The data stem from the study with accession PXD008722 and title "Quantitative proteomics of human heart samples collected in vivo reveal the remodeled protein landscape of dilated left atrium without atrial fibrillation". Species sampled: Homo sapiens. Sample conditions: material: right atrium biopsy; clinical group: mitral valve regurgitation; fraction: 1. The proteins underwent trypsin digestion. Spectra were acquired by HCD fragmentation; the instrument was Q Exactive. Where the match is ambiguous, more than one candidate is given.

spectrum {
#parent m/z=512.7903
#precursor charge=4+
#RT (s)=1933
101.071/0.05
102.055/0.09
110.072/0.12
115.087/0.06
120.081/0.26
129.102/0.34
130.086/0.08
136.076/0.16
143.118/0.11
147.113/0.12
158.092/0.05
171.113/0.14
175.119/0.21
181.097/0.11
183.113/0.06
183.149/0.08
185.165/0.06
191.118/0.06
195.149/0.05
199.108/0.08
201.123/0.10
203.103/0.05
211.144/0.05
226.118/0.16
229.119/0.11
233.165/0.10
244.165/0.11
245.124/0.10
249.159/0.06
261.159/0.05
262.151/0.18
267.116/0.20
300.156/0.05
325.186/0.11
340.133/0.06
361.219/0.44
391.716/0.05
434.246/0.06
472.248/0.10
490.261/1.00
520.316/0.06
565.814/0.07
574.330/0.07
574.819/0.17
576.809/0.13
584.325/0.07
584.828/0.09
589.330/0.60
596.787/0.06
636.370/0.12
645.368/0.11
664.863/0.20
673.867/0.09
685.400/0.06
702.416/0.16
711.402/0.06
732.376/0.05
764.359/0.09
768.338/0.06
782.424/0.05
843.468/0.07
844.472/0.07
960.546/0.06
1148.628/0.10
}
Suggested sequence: YTKKVP[+15.9949]QVSTPTLVEVSR, probability 25%
Measured neutral mass: 2047.132 Da
Matched peaks:
175.119	y1
262.151	y2
361.219	y3
490.261	y4
589.330	y5
702.416	y6
261.159	b4++
960.546	b8
1148.628	b10
574.819	b10++
673.867	b12++
844.472	b15++
158.092	y1-NH3
245.124	y2-NH3
472.248	y4-H2O
843.468	b7-H2O
565.814	b10-H2O++
664.863	b12-H2O++
171.113	internal TP-CO
181.097	internal TP-H2O
199.108	internal TP
201.123	internal VE-CO
229.119	internal VE
300.156	internal TPT
101.071	immonium Q
102.055	immonium E
136.076	immonium Y